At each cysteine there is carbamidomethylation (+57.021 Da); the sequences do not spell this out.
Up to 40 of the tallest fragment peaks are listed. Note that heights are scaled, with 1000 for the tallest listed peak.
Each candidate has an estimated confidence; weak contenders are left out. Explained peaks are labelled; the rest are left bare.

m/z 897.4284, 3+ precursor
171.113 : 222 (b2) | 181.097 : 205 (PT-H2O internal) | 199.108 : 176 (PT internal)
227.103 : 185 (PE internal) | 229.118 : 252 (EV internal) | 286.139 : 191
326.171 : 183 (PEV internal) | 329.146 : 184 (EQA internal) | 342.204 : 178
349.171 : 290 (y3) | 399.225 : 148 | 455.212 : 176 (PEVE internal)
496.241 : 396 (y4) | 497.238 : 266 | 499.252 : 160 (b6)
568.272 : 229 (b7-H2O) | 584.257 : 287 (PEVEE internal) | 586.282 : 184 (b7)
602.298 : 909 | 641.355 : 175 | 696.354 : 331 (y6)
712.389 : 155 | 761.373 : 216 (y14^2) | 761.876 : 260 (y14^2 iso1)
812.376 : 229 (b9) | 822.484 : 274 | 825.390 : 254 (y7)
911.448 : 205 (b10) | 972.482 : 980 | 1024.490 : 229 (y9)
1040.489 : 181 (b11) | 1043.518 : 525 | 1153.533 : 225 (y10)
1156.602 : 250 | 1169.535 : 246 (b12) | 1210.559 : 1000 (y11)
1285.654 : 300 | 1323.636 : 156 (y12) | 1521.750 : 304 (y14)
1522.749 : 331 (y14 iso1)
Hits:
- VAGAEASPEVEEPTIGEQAESLFSDK (prob. 99%)
Modified residues: none | Molecular formula: C115H180N28O46 | Theoretical neutral mass: 2689.2607 Da | Error: +1.0 ppm | Intensity explained: 63% | Cleavages seen: 15 of 25 | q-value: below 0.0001 | Protein: Outer membrane protein beta-barrel domain-containing protein (Bd0101, Q6MRH9) | Organism: Bdellovibrio bacteriovorus | Neutral mass: 2689.263 Da

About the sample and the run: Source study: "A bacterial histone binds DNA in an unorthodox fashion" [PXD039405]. Sample conditions: organism: Bdellovibrio bacteriovorus; material: cells; extract: whole cell extract; method: Q Exactive, HCD, 120 min gradient. Digestion of the proteins employed trypsin. The technique used to fragment the peptides was HCD.